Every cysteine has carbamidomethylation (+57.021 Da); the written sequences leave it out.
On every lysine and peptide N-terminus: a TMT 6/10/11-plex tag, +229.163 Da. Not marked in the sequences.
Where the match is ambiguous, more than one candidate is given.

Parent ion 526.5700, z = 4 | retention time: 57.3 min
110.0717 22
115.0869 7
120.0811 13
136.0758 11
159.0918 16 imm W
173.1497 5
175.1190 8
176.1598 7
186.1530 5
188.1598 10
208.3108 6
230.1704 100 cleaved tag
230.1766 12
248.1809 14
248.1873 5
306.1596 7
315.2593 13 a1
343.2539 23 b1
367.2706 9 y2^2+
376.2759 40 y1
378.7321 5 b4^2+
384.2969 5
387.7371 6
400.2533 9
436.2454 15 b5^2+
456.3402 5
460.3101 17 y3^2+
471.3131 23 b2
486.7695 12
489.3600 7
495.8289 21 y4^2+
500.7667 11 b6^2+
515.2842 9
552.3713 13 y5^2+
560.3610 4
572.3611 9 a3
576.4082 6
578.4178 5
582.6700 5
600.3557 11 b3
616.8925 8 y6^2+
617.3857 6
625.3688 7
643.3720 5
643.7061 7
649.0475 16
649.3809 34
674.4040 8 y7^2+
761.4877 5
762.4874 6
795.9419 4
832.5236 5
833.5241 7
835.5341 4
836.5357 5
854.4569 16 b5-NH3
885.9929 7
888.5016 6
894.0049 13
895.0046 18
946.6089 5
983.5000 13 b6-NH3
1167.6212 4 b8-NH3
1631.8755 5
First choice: IQERDELAWKK
Confidence: high, 99%
Chemical formula: C87[13C]12H162N21[15N]3O25; Calculated monoisotopic mass: 2102.2457 Da; Precursor error: +2.5 ppm; Share of listed intensity explained: 50%; Cleavages seen: 10 of 10; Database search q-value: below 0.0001; Source protein: Alpha-2-macroglobulin receptor-associated protein (LRPAP1, P30533); Protein's organism: Homo sapiens; Observed mass: 2102.251 Da

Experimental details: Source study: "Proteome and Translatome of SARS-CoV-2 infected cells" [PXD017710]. The sample was prepared from Homo sapiens. Human cells were infected with SARS-CoV-2 and their proteome and translatome were profiled at 2, 6, 10 and 24 hours after infection. Samples were multiplexed with TMT labelling, with a bridge channel of control sample, and the pooled multiplex was fractionated by high-pH reversed-phase chromatography. Sample conditions: run type: fraction series; material: cells; fraction: 6. Cleaved with trypsin. These are HCD spectra acquired on Q Exactive HF.